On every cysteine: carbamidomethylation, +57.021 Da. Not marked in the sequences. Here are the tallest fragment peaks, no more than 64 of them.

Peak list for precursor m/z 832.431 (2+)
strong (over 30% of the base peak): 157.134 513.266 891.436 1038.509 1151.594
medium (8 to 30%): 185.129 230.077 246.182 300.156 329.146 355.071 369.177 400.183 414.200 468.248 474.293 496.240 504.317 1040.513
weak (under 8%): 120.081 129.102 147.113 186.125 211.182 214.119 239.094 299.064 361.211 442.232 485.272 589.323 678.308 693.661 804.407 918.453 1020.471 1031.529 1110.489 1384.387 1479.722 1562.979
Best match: AIDNVIFSNTDLDVK
Confidence: very high
PTMs: none
Elemental formula: C73H118N18O26
Share of listed intensity explained: 77%
Bond coverage: 12 of 14
Protein's organism: Trichoplusia ni
Neutral mass: 1662.847 Da
Stretches of unproven order: A1-I2, N9-T10
Fragment assignments:
Imm-F	120.081
y1-H2O	129.102
y1	147.113
a2	157.134
b2	185.129
NV-CO internal	186.125
NV internal	214.119
DN internal	230.077
y2	246.182
b3	300.156
DNV internal	329.146
y3	361.211
b4	414.200
IDNV internal	442.232
y4	474.293
a5	485.272
b5-NH3	496.240
b5	513.266
y5	589.323
y7	804.407
y8	891.436
y9	1038.509
y10	1151.594
y13	1479.722

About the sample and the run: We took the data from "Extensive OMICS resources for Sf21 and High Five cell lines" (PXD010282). Species listed for the study: Spodoptera frugiperda and Trichoplusia ni. The sample: strain: High Five; material: cells; extract: tryptic peptides, high pH reversed-phase prefractionated; method: MaxQuant Andromeda peak list, HCD FTMS. The digest was prepared with trypsin. The peak lists were processed by MaxQuant, which moves fragments of known charge to their 1+ m/z.